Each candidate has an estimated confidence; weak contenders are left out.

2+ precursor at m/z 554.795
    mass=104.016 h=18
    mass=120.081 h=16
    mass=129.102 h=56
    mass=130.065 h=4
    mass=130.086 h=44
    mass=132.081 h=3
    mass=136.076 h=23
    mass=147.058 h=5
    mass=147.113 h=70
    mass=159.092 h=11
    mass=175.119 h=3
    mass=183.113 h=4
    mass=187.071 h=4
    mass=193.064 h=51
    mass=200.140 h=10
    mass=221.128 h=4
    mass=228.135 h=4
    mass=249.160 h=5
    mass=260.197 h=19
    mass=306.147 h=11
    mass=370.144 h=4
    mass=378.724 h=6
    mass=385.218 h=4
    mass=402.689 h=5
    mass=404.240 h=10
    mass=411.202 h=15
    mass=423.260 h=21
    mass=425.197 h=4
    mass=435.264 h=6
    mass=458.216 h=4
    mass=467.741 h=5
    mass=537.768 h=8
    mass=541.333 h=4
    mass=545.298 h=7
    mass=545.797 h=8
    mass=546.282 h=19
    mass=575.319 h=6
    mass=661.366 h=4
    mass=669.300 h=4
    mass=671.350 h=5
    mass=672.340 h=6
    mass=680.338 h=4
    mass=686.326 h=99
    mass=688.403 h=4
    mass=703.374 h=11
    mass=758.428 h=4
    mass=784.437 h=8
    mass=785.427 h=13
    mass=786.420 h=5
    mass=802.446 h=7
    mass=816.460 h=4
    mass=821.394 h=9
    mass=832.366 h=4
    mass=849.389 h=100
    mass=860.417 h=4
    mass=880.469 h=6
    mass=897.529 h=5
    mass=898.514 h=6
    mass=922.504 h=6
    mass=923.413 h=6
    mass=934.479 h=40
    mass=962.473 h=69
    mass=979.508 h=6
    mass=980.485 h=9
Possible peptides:
- WDRLDYLK (prob. 99%)
Mods: none; Calculated monoisotopic mass: 1107.5713 Da; Bonds covered: 6 of 7; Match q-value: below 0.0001; From protein: Proline dehydrogenase (Celly_2975, F0RCR0); Protein positions: 217-224; Observed mass: 1107.575 Da
Identified fragments: y1-18 at 129.102 | y1-17 at 130.086 | imm(Y) at 136.076 | y1 at 147.113 | imm(W) at 159.092 | y2 at 260.197 | int DRL at 385.218 | y6^2+ at 404.240 | y3 at 423.260 | b6^2+ at 425.197 | b3 at 458.216 | p-17^2+ at 546.282 | b5-17 at 669.300 | b5 at 686.326 | a6 at 821.394 | b6-17 at 832.366 | b6 at 849.389 | y7 at 922.504 | a7 at 934.479 | b7 at 962.473

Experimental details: Species in the dataset: Cellulophaga lytica and Pseudosulfitobacter pseudonitzschiae. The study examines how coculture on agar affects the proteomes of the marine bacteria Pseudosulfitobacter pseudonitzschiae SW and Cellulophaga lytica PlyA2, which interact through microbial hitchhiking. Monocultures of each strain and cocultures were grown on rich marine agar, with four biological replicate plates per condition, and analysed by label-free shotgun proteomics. Recorded for this sample: material: cells from agar colonies; medium: RMAR agar (1.2% agar). Cleaved with trypsin. Measured on Orbitrap Exploris 480 (HCD).